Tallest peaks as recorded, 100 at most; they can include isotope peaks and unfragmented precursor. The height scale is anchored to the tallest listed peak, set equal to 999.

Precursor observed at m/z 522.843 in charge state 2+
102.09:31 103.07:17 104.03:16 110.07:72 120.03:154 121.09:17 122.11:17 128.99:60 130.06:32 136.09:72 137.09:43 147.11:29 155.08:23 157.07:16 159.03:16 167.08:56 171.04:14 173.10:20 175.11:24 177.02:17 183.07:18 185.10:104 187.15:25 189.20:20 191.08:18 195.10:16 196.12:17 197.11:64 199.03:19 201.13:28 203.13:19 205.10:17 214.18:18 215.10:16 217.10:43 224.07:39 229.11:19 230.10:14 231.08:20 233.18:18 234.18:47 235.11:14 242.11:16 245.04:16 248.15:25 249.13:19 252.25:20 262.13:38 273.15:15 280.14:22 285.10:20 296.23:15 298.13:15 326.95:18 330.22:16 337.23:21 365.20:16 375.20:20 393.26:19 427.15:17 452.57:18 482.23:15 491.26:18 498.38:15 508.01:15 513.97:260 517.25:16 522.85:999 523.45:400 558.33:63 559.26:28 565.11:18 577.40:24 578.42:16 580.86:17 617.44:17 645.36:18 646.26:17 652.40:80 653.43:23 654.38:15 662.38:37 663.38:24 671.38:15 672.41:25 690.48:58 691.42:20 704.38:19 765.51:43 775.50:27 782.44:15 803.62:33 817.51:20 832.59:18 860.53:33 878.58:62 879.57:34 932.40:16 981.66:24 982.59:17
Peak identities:
513.97 → precursor-H2O^2+
185.10 → y1
652.40 → y6
878.58 → y8
690.48 → b6
167.08 → y1-H2O
765.51 → y7
224.07 → y2-H2O
262.13 → b2-H2O
879.57 → y8 iso1
803.62 → b7
860.53 → b8
672.41 → b6-H2O
577.40 → b5
653.43 → y6 iso1
280.14 → b2
337.23 → y3-H2O
252.25 → a2
691.42 → b6 iso1
375.20 → b3-H2O
393.26 → b3
832.59 → a8
365.20 → a3
242.11 → y2
Sequence: R(+10)LLPSLIGR(+10) (99%)
Monoisotopic mass: 1043.6718 Da
Share of listed intensity explained: 25%
Source protein: Ribosomal L1 domain-containing protein 1 (RSL1D1, O76021)

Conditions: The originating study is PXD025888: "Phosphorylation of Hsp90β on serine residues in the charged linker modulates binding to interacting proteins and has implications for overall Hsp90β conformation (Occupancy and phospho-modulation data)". Sampled organism(s): Homo sapiens. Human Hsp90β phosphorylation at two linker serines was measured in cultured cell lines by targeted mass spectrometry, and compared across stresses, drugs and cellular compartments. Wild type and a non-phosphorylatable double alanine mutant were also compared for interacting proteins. The instrument in this experiment was Orbitrap Fusion. Fragment masses are of low resolution, good to about 0.5 m/z.